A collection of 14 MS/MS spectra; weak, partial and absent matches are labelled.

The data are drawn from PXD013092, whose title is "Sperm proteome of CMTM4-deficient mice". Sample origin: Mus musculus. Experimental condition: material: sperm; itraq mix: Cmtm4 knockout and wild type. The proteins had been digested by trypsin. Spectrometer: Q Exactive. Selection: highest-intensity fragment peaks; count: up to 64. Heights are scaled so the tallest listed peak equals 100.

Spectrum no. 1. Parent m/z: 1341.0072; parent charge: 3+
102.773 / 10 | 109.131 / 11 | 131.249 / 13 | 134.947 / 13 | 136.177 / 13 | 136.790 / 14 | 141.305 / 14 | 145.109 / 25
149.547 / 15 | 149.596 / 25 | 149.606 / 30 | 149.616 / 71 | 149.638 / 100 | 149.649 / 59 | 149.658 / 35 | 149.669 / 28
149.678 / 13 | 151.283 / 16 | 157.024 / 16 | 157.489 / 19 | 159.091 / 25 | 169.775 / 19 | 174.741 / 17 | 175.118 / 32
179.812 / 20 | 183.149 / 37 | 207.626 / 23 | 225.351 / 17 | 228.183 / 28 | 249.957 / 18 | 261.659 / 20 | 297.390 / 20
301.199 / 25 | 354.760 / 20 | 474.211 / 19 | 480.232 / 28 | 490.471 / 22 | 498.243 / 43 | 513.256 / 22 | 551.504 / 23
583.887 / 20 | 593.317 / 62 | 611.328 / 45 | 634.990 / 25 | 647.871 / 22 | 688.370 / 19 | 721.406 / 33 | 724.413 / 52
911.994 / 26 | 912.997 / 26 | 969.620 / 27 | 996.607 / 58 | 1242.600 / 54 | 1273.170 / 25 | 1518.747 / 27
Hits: no confident match

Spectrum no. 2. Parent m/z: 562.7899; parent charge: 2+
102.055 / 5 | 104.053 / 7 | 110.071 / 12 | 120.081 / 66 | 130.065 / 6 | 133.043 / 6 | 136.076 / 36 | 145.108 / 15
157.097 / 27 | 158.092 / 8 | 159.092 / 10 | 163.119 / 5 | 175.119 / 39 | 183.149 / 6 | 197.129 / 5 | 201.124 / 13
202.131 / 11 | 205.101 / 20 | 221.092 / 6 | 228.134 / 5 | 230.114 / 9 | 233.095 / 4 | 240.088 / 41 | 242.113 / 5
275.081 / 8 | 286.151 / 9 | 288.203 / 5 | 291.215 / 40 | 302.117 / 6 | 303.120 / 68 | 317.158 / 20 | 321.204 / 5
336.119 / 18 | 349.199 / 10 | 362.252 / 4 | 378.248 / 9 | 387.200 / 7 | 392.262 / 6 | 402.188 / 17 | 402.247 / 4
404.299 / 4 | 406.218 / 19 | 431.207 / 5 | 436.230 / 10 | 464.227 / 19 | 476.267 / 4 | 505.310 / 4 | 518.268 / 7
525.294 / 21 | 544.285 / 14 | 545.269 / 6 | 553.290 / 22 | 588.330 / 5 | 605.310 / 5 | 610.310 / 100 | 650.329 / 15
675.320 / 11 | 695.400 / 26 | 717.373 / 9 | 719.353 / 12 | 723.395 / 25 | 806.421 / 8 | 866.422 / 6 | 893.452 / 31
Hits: no peptide assigned

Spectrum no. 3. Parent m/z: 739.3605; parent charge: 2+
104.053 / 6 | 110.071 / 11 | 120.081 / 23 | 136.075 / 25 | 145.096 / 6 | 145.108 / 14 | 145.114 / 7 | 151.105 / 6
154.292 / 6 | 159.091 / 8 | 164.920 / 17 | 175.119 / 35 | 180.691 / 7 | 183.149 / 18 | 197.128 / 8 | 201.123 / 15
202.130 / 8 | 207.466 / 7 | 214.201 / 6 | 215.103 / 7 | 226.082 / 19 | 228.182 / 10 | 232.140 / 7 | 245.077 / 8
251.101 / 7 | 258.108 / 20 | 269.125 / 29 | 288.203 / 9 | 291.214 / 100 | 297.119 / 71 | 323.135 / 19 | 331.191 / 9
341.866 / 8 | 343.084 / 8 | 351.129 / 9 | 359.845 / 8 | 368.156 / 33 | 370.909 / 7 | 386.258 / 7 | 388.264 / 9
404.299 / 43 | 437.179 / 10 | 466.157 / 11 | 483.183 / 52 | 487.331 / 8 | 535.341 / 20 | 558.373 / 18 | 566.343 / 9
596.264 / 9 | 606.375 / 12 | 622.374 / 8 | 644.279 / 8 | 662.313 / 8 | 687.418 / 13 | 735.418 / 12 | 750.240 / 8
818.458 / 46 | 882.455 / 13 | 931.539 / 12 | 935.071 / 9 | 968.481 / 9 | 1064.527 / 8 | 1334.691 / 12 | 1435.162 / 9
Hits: no peptide assigned

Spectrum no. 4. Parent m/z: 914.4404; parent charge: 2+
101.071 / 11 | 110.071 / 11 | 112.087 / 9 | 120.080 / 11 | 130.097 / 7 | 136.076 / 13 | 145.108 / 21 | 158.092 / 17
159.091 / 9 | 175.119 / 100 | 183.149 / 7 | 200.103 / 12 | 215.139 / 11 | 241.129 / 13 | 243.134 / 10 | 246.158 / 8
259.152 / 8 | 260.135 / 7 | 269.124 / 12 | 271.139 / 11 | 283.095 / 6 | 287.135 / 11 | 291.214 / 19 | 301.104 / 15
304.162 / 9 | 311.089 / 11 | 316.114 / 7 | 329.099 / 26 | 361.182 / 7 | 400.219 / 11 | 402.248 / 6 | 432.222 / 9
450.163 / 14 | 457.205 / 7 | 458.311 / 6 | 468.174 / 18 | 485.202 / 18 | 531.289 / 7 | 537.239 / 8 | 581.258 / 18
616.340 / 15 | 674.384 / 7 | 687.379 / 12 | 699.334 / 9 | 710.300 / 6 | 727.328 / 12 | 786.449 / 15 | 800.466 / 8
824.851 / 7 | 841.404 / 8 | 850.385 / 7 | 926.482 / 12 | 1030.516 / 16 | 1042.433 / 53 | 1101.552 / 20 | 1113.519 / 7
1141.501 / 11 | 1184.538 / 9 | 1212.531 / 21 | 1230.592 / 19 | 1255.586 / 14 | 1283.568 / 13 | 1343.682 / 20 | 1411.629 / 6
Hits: no reliable match

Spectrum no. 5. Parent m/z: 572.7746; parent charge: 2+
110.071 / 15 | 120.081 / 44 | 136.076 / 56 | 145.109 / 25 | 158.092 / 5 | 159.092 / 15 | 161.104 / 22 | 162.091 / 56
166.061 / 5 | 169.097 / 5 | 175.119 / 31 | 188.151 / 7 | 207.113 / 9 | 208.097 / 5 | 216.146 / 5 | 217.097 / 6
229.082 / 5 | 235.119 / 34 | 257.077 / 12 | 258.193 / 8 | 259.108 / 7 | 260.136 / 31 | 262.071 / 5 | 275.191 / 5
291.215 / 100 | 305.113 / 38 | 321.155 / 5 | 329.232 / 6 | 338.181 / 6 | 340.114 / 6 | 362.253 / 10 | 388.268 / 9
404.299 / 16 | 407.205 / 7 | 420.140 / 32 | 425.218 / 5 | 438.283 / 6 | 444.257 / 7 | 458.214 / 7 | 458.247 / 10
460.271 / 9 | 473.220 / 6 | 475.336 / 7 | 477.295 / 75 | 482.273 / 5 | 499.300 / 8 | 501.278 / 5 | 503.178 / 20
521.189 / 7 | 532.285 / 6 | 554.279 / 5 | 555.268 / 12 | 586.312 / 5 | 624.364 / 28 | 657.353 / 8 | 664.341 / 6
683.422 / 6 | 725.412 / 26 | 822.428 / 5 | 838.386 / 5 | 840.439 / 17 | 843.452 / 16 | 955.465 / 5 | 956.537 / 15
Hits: unassigned

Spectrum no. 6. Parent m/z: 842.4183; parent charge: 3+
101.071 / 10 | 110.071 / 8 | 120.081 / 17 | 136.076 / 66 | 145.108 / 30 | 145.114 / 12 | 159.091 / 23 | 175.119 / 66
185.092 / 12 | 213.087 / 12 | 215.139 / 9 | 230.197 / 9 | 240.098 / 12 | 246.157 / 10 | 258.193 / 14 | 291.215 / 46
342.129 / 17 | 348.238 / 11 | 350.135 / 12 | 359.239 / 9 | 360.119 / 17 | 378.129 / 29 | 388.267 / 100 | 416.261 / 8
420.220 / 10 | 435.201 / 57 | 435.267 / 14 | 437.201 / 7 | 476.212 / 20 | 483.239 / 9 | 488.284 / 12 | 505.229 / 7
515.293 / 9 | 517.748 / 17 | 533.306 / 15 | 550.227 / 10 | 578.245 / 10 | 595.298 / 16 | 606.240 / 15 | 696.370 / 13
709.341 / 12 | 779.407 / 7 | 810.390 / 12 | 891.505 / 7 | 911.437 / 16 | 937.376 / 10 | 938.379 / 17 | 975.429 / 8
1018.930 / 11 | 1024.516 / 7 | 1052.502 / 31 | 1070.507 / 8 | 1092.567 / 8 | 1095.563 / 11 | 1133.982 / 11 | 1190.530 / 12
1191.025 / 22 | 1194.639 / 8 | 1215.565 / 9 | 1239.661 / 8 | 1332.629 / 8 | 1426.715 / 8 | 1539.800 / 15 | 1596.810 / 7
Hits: unassigned

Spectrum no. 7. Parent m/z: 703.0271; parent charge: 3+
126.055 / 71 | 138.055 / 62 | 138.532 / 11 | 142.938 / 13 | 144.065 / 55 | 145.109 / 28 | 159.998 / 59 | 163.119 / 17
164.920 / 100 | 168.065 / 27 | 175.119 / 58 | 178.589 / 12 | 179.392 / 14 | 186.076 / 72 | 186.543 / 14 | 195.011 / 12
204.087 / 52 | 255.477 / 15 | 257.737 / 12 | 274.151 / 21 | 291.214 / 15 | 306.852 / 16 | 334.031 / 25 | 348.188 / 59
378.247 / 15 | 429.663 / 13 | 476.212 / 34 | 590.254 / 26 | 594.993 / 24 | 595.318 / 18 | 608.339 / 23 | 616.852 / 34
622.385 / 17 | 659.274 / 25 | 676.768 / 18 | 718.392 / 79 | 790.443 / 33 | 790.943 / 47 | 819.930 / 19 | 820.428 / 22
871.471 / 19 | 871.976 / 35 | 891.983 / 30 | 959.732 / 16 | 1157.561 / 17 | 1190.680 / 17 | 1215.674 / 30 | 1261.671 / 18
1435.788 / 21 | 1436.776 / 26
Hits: unassigned

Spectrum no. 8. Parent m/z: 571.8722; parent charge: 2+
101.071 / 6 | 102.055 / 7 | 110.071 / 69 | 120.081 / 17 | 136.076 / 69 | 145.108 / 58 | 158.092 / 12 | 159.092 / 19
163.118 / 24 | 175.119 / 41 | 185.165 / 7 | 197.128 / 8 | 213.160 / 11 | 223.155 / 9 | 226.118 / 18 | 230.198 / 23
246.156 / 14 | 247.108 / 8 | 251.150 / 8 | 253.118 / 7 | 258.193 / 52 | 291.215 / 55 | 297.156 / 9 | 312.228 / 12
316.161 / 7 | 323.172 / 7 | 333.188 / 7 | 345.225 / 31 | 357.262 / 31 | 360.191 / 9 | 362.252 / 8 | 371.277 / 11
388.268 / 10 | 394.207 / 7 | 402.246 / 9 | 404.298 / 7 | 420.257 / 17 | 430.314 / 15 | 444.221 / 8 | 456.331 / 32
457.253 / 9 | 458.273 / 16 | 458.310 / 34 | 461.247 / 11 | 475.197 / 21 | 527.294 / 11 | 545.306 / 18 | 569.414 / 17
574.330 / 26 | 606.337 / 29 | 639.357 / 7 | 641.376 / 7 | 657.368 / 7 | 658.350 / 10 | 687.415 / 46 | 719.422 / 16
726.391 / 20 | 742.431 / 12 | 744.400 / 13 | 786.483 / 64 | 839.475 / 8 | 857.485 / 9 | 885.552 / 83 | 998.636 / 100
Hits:
* [iTRAQ4plex]-LVVPAVEK[iTRAQ4plex] (0.60)
* anything else (0.40)
Peak labels: 102.06 [imm(E)]; 145.11 [tag ion]; 230.20 [a1]; 258.19 [b1]; 291.22 [y1]; 357.26 [b2]; 402.25 [y2-H2O]; 420.26 [y2]; 456.33 [b3]; 687.42 [y5]; 786.48 [y6]; 885.55 [y7]

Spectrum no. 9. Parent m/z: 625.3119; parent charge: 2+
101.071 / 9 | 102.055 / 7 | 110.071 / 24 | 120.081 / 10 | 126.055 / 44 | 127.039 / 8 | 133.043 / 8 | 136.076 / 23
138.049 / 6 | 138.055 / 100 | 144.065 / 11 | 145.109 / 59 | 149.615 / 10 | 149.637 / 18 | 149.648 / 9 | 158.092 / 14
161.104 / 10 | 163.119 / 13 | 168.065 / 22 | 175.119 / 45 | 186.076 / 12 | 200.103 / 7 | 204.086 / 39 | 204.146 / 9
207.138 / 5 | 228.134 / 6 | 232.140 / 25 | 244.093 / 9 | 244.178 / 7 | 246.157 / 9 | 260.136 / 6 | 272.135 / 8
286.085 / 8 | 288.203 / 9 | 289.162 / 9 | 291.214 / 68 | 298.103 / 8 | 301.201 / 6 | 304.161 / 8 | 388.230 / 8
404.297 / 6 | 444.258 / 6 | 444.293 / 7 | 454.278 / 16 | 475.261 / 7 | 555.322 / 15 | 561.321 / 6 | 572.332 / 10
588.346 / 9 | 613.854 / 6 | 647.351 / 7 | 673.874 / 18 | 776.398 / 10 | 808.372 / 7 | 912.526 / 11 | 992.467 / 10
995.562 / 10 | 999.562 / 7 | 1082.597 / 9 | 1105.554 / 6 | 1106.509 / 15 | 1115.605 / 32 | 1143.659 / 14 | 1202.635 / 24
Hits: no peptide assigned

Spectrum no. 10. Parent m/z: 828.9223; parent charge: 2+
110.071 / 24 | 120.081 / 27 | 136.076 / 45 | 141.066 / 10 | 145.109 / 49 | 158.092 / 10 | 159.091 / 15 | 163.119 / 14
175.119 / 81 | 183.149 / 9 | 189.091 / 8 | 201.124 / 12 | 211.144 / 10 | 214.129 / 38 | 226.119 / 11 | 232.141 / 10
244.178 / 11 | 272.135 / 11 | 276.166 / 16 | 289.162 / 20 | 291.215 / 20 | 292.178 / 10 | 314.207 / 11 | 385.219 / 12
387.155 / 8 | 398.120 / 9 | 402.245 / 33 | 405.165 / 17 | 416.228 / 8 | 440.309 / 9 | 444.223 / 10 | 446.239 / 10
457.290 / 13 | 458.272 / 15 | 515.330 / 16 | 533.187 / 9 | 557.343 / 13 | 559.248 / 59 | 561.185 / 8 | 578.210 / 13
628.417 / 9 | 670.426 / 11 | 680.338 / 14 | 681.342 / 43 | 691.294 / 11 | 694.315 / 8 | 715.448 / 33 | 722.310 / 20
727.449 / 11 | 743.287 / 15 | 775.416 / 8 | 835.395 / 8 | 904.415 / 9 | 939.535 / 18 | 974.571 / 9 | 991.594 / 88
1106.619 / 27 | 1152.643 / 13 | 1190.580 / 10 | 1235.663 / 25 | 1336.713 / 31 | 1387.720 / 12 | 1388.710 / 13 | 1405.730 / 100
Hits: none found

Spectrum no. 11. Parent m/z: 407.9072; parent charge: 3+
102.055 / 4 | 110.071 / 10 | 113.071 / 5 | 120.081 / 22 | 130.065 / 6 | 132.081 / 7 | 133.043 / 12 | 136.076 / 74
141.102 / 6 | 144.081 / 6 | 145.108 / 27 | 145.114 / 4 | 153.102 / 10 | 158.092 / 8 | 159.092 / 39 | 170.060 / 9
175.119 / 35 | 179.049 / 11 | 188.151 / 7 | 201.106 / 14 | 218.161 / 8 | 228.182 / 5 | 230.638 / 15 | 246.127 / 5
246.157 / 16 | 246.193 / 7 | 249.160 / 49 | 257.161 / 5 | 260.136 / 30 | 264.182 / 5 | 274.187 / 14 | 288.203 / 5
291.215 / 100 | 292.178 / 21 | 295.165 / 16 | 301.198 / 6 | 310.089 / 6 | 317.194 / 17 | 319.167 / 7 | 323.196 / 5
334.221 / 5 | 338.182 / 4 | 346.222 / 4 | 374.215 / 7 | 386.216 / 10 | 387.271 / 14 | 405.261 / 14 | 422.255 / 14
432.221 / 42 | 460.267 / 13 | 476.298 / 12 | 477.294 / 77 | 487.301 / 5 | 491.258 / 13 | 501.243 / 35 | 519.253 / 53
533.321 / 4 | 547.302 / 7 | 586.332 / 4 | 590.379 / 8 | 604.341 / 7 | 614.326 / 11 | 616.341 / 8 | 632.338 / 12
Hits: no peptide assigned

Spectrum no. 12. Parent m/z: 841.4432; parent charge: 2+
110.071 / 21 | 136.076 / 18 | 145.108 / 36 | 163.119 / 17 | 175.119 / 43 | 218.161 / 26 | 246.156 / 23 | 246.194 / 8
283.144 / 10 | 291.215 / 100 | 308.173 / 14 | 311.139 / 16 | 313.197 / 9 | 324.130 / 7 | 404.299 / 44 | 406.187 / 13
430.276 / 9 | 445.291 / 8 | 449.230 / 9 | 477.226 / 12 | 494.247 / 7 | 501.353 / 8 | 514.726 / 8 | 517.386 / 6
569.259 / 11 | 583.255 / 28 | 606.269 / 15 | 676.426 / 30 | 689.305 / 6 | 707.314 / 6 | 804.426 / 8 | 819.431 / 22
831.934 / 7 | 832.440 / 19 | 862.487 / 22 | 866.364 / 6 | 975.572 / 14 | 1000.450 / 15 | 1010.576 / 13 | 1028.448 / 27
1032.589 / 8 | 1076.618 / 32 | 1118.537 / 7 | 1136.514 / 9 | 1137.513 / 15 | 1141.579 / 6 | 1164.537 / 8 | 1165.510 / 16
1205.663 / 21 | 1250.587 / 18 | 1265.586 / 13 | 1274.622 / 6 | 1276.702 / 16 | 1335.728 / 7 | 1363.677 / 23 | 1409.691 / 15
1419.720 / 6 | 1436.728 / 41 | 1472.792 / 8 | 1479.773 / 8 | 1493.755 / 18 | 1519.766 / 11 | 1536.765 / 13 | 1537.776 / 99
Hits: not identified

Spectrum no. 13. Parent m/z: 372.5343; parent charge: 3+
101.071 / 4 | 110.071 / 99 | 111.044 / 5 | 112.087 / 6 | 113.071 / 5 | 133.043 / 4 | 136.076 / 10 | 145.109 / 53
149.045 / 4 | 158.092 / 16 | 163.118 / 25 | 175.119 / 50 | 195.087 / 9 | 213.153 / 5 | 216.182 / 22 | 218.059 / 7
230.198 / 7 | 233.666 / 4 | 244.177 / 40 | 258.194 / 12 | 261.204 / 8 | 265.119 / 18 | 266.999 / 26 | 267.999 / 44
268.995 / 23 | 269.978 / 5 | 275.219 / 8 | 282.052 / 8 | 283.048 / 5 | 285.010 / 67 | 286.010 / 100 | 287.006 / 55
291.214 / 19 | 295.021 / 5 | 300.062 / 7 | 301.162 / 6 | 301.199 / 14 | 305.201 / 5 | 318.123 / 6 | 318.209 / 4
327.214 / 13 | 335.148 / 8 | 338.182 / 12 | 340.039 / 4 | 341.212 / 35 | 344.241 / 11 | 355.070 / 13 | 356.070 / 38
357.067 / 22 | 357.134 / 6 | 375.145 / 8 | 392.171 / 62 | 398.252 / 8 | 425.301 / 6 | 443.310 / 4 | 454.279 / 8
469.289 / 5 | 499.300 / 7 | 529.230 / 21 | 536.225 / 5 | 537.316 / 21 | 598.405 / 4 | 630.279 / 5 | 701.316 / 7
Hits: none found

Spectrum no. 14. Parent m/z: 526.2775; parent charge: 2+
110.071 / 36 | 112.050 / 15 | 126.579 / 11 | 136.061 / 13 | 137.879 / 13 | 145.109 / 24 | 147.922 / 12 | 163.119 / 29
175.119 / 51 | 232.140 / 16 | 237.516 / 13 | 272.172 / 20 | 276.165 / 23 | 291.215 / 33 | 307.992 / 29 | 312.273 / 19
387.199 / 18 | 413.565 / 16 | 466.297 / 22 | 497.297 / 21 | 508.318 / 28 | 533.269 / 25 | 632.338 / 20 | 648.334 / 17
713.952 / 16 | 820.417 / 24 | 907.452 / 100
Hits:
* [iTRAQ4plex]-SSTVEQTR (0.90)
Modifications: an iTRAQ 4-plex tag on the N-terminus; Share of listed intensity explained: 33%; Bond coverage: 6 of 7; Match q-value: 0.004; Order not fixed by the main ion series: S2-T3
Peak labels: 145.11 [tag ion]; 175.12 [y1]; 232.14 [b1]; 276.17 [y2]; 387.20 [y3-NH3]; 533.27 [y4]; 632.34 [y5]; 648.33 [b5]; 820.42 [y7]